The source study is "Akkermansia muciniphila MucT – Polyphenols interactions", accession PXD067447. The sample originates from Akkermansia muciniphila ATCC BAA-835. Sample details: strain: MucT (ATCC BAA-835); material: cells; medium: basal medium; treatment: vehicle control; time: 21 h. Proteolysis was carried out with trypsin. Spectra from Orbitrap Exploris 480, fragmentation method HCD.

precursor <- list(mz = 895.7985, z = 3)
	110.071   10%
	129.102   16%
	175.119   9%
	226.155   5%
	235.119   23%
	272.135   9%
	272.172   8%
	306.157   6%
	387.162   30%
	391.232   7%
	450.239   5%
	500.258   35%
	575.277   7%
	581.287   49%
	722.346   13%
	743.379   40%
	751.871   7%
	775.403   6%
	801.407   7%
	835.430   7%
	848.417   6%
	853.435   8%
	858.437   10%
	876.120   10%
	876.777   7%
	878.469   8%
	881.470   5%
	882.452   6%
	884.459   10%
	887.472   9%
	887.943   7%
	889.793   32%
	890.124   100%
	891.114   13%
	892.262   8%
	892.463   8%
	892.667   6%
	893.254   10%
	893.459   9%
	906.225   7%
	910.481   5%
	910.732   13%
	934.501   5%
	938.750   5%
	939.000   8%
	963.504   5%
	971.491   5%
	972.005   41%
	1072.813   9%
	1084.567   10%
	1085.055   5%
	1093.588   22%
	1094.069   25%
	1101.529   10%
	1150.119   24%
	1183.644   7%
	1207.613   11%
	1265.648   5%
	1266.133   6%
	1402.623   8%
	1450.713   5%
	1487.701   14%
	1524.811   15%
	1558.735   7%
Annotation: 175.119 (y1), 272.135 (b2), 272.172 (y2), 387.162 (b3), 450.239 (b8²⁺), 500.258 (y4), 581.287 (b10²⁺), 751.871 (b14²⁺), 801.407 (b15²⁺), 882.452 (b8-NH3), 889.793 (p-H2O³⁺), 890.124 (p-NH3³⁺), 971.491 (y8), 972.005 (b18²⁺), 1084.567 (y9), 1085.055 (b20-NH3²⁺), 1150.119 (y21²⁺), 1183.644 (y10), 1207.613 (b22²⁺), 1524.811 (y14)
Candidate: RDDGSVLRFDGNAVVIIDKDNNPR
Chance of being right: 0.99
Mods: none; Monoisotopic mass: 2684.3630 Da; Mass error: +4.0 ppm; Explained intensity: 49%; Bond coverage: 11 of 23; Protein match: Large ribosomal subunit protein uL14 (rplN, B2UMS9); Location: 70-93; Taxon: Akkermansia muciniphila; Stretches of unproven order: R1-D2, G4-R8, F9-D10, G11-V14, I17-D18, K19-D20